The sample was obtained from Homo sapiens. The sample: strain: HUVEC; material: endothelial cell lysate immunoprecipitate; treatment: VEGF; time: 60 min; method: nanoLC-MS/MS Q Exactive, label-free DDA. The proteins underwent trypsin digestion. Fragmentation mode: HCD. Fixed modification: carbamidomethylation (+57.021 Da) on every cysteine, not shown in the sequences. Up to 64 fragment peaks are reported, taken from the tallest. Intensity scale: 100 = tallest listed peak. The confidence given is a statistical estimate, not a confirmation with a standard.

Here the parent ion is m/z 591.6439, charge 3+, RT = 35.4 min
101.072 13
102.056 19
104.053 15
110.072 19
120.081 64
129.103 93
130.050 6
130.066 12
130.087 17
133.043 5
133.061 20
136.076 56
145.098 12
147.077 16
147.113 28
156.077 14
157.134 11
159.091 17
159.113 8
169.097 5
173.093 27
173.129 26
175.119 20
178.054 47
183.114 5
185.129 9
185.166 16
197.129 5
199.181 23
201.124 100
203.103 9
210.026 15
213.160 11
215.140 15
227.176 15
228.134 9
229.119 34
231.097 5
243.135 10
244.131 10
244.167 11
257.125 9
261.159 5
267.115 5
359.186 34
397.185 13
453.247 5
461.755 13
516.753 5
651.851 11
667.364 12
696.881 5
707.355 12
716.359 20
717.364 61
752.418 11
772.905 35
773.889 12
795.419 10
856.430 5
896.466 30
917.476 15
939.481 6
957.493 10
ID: DLLEEGKATVPCLAEK
ID confidence: probable, 90%
Monoisotopic mass: 1771.9026 Da; Error: +4.1 ppm; Protein's organism: Homo sapiens
Interpreted peaks:
102.056: imm. E
129.103: y1-H2O+
130.066: y2-NH3++
130.087: y1-NH3+
133.043: imm. C(cam)
147.113: y1+
201.124: a2+
229.119: b2+
359.186: y6++
651.851: y12++
707.355: y13-H2O++
716.359: y13++
717.364: y6+
772.905: y14++
856.430: b8+
917.476: y8+
939.481: b9-H2O+
957.493: b9+